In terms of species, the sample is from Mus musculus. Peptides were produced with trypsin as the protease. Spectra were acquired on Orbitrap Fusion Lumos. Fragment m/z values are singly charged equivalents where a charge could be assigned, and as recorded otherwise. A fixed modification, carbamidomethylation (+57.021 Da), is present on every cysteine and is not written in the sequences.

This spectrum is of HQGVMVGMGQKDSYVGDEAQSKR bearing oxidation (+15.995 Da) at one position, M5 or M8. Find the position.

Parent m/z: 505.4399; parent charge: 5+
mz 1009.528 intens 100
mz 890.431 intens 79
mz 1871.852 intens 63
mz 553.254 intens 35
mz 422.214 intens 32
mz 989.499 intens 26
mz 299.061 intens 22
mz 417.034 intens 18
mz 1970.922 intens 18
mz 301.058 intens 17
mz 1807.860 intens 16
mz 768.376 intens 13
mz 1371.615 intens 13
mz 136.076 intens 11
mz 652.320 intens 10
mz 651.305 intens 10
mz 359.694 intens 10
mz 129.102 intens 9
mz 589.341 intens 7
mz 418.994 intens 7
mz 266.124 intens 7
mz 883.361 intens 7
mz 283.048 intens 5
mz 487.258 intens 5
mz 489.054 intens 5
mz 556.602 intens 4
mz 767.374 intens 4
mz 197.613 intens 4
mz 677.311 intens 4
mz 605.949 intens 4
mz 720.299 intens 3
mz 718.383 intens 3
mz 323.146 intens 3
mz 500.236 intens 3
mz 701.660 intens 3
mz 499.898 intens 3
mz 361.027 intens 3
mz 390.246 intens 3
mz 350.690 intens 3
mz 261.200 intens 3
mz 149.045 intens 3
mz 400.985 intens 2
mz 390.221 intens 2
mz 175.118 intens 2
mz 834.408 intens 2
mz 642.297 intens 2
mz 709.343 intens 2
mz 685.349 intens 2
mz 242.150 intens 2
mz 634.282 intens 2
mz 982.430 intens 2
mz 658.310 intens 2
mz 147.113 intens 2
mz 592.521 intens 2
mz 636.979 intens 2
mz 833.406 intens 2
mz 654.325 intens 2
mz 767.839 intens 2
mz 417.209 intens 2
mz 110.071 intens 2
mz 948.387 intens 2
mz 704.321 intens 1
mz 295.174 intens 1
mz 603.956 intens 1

The assignment to M8 agrees with b5 at 553.254, y17 at 1871.852 and y18 at 1970.922, while the assignment to M5 does not. Site = M8; peptide = HQGVMVGM[Oxidation]GQKDSYVGDEAQSKR.

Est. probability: 99%
Explained peaks:
y1	175.118
y3	390.246
y5	589.341
y5²⁺	295.174
y6	718.383
y6²⁺	359.694
y7	833.406
y7²⁺	417.209
y8	890.431
y9	989.499
y15²⁺	834.408
y15³⁺	556.602
y17	1871.852
y18	1970.922
b2	266.124
b3	323.146
b4	422.214
b5	553.254
b6	652.320
b7	709.343
b13	1371.615
b14²⁺	767.839
y6-H2O²⁺	350.690
y17-CH4SO	1807.860
b12-NH3²⁺	634.282
b13-H2O²⁺	677.311
H immonium	110.071
Y immonium	136.076